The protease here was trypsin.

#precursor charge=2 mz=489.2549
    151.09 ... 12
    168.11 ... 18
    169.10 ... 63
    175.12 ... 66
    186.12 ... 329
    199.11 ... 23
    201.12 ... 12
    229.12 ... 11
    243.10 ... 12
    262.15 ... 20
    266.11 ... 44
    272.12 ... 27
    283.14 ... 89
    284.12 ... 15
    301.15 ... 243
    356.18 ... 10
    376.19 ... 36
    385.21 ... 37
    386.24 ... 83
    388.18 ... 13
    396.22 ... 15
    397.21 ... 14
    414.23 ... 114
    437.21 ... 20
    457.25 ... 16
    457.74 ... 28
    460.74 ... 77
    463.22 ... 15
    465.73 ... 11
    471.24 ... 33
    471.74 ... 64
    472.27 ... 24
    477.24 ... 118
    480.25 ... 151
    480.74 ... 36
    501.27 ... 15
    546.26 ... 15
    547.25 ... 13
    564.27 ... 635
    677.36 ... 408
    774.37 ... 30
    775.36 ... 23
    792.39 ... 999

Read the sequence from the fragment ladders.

Precursor (2+) at m/z 489.2549: neutral mass 976.495 Da.

Here is the y series, read from the C-terminus and starting from water plus a proton (19.018):
y1 175.12: +156.10 = R
y2 262.15: +87.03 = S
y3 376.19: +114.04 = N
y4 477.24: +101.05 = T
y5 564.27: +87.03 = S
y6 677.36: +113.09 = L/I
y7 792.39: +115.03 = D
From the final y ion to the whole peptide (MH+): 185.11 = a gap (could be G + K, in either order)

b ions, from the N-terminus, starting at a proton (1.007):
b2 186.12: +185.11 = a gap (could be G + K, in either order)
b3 301.15: +115.03 = D
b4 414.23: +113.08 = L/I
b5 501.27: +87.04 = S

Combined: <185.11>DLSTNSR. These steps give only the mass of each gap. Mass does not tell L from I, so L stands for either.

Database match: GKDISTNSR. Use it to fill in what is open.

GK accounts for the 185.11 gap (calc. 185.116).
Calculated mass 976.494 Da; observed 976.495 Da.

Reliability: firm
Matched peaks: 168.11 -> b2-H2O+; 169.10 -> b2-NH3+; 175.12 -> y1+; 186.12 -> b2+; 199.11 -> b4-NH3++; 201.12 -> int(IS); 229.12 -> int(DI); 262.15 -> y2+; 283.14 -> b3-H2O+; 284.12 -> b3-NH3+; 301.15 -> b3+; 376.19 -> y3+; 386.24 -> a4+; 388.18 -> y7-NH3++; 396.22 -> b4-H2O+; 397.21 -> b4-NH3+; 414.23 -> b4+; 460.74 -> y8++; 477.24 -> y4+; 480.25 -> p-H2O++; 480.74 -> p-NH3++; 501.27 -> b5+; 546.26 -> y5-H2O+; 547.25 -> y5-NH3+; 564.27 -> y5+; 677.36 -> y6+; 774.37 -> y7-H2O+; 775.36 -> y7-NH3+; 792.39 -> y7+